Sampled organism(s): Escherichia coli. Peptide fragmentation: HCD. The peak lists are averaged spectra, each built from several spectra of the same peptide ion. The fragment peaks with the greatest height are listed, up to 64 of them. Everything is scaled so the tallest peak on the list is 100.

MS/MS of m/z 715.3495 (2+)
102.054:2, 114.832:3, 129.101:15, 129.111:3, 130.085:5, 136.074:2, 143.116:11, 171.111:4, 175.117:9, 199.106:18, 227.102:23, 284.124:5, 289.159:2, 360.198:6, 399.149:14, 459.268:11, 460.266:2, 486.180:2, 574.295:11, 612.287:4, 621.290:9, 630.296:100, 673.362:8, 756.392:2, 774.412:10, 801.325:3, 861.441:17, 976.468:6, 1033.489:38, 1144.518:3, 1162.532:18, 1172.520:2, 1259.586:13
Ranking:
1. AVPEGDSTVDVANR, 99%
Modifications: none
Chemical formula: C58H96N18O24
Bonds covered: 12 of 13
Organism: Escherichia coli
Explained peaks:
* 102.054 = imm(E)
* 129.111 = imm(R)
* 143.116 = a2
* 171.111 = b2
* 175.117 = y1
* 199.106 = int. PE-CO
* 227.102 = int. PE
* 284.124 = int. PEG
* 289.159 = y2
* 360.198 = y3
* 399.149 = int. PEGD
* 459.268 = y4
* 460.266 = y4 M+1
* 486.180 = int. PEGDS
* 574.295 = y5
* 621.290 = y12-H2O^2
* 630.296 = y12^2
* 673.362 = y6
* 756.392 = y7-H2O
* 774.412 = y7
* 861.441 = y8
* 976.468 = y9
* 1033.489 = y10
* 1144.518 = y11-H2O
* 1162.532 = y11
* 1259.586 = y12